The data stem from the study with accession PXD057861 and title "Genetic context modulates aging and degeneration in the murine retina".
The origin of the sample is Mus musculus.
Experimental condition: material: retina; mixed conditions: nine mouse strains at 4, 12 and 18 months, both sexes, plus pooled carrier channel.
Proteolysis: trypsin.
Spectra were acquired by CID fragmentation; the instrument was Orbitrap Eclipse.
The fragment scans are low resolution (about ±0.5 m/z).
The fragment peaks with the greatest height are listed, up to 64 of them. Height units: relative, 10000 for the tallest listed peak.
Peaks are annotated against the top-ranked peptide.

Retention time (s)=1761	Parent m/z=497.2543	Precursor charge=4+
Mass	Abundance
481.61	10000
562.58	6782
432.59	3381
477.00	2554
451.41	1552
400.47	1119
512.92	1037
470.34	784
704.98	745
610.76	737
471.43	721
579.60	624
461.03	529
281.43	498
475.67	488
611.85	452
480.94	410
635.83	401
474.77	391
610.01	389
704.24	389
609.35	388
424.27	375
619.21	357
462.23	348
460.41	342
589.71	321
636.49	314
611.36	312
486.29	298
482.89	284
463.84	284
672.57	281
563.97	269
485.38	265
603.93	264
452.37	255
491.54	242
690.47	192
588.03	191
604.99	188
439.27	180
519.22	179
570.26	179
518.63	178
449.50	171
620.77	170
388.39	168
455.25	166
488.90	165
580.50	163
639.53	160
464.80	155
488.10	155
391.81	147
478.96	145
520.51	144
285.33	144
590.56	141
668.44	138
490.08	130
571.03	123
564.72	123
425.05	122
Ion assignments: 451.41 y1, 452.37 y1 iso1, 481.61 y5²⁺, 512.92 b5²⁺ or b9³⁺
Proposed sequence: [TMTpro]-RQC[Carbamidomethyl]M[Oxidation]QDMHQK[TMTpro] [80%]; alternatively [TMTpro]-RQC[Carbamidomethyl]MQDM[Oxidation]HQK[TMTpro] [5%]
Organism: Mus musculus